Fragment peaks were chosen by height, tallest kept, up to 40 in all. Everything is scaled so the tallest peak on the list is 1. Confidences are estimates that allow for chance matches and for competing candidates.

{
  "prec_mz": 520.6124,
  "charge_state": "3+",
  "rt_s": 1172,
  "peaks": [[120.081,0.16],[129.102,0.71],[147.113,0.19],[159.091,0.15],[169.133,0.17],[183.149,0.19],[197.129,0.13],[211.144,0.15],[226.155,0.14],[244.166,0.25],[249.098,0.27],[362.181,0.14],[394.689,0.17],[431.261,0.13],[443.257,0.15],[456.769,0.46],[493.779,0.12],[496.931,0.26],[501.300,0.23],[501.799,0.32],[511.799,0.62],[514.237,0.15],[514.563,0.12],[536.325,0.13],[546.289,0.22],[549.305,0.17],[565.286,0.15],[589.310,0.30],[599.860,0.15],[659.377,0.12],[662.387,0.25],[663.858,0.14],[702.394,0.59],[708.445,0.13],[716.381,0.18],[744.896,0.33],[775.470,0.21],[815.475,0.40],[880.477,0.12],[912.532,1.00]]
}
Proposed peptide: AGMERKDLLDINGK
Confidence: 0.90
Molecular formula: C65H114N20O22S; Precursor mass error: +1.1 ppm; From protein: Malate dehydrogenase (mdh, B2UKY5); Organism: Akkermansia muciniphila; Order not shown by the fragments: M3-D7, I11-G13
What each peak is: y1-H2O+ = 129.102, y1+ = 147.113, b7++ = 394.689, y4+ = 431.261, y13+++ = 496.931, y5+ = 546.289, b10++ = 565.286, y6+ = 659.377, y12++ = 716.381, y13++ = 744.896
Likely interfering peptide: KPIIAANWK [z=2] - b2+ = 226.155, y5+ = 589.310, y6+ = 702.394, y7+ = 815.475, y8+ = 912.532

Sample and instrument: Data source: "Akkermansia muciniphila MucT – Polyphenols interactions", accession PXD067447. Sampled organism(s): Akkermansia muciniphila ATCC BAA-835. Sample details: strain: MucT (ATCC BAA-835); material: cells; medium: basal medium; treatment: vehicle control; time: 12 h. Protease used: trypsin. Spectra were recorded on Orbitrap Exploris 480 using HCD fragmentation.